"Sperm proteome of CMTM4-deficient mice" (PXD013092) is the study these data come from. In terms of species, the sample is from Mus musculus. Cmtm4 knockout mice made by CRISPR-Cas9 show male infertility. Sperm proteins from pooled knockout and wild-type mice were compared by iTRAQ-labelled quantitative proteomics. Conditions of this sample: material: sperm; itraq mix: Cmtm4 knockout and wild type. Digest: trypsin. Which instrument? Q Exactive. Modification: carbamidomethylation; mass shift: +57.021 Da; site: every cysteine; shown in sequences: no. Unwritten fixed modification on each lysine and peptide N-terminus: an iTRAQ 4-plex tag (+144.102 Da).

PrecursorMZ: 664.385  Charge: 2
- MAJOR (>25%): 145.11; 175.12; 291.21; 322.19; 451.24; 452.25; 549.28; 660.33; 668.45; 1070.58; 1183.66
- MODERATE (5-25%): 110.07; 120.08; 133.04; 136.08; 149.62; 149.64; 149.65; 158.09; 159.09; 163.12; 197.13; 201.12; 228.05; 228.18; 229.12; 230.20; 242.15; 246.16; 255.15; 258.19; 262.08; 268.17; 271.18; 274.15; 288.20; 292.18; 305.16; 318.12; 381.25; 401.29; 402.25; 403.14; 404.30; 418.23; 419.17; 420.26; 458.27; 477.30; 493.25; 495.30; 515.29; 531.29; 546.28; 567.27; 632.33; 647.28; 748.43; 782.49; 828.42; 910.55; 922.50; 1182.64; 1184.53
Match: ICQNPAVIIR
Est. probability: 99%
Other contenders: none in contention
Modifications: only the fixed ones
Chemical formula: C55[13C]3H102N17[15N]O15S
Calculated mass: 1326.7564 Da
Explained intensity: 43%
Cleavages seen: 8 of 9
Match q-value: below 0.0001
Order not fixed by the main ion series: P5-A6
Interpreted peaks: 133.04 [imm(C(cam))] | 145.11 [intact tag] | 158.09 [y1-NH3] | 175.12 [y1] | 230.20 [a1] | 258.19 [b1] | 268.17 [internal-PAV] | 271.18 [y2-NH3] | 288.20 [y2] | 381.25 [internal-PAVI] | 401.29 [y3] | 403.14 [internal-CQN] | 418.23 [b2] | 546.28 [b3] | 632.33 [a4] | 660.33 [b4] | 668.45 [y6] | 782.49 [y7] | 828.42 [b6] | 910.55 [y8] | 1070.58 [y9]